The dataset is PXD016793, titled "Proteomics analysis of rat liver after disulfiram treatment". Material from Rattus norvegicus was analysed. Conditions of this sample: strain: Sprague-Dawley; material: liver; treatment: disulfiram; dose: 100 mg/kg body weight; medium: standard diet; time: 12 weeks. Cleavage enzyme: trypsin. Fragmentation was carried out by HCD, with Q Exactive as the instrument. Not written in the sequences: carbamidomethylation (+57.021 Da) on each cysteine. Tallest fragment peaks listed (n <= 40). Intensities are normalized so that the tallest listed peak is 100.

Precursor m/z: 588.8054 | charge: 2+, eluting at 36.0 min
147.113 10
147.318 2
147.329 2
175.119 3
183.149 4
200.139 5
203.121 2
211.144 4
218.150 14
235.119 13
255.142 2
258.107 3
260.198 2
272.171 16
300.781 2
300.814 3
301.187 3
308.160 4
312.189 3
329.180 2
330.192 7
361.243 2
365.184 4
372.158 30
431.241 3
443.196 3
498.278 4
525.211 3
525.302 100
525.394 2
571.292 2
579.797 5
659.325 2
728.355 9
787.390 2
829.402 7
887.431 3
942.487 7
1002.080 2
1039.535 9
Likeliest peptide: HPLTPETEPR (prob. 99%)
Calculated monoisotopic mass: 1175.5935 Da
Mass error: +2.3 ppm
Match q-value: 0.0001
Species: Rattus norvegicus
Measured neutral mass: 1175.596 Da
Residues whose order the peaks leave open: P5-E8
What each peak is: 175.119 y1, 235.119 b2, 255.142 y2-NH3, 272.171 y2, 312.189 int. PLT, 330.192 b3-H2O, 431.241 b4-H2O, 579.797 p-H2O++, 728.355 y6, 829.402 y7, 887.431 b8-H2O, 942.487 y8, 1039.535 y9